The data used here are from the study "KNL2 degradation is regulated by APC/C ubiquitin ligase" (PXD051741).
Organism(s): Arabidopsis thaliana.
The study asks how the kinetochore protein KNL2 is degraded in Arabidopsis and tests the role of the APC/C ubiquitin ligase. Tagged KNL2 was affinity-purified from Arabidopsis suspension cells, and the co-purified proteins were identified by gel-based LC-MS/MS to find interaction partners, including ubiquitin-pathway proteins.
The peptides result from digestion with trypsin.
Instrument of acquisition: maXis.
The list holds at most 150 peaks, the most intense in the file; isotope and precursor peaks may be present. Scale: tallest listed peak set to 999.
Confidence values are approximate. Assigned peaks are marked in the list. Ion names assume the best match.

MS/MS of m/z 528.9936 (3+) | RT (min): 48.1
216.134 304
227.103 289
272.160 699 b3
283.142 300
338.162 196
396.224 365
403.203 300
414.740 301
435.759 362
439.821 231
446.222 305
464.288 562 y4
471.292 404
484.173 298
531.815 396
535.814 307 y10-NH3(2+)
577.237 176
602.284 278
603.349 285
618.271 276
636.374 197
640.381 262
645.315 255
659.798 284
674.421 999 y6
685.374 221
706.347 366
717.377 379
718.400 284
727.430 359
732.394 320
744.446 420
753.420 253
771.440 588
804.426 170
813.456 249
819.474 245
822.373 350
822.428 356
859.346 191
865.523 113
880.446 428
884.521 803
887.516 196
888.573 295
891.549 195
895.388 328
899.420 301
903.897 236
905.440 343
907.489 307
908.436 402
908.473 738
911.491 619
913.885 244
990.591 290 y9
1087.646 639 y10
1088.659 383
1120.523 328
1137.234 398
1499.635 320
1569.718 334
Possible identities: {"LASLLPTSKPIFLGK": 0.90}
Elemental formula: C76H129N17O19
Theoretical neutral mass: 1583.9651 Da
Explained intensity: 16%
Measured neutral mass: 1583.959 Da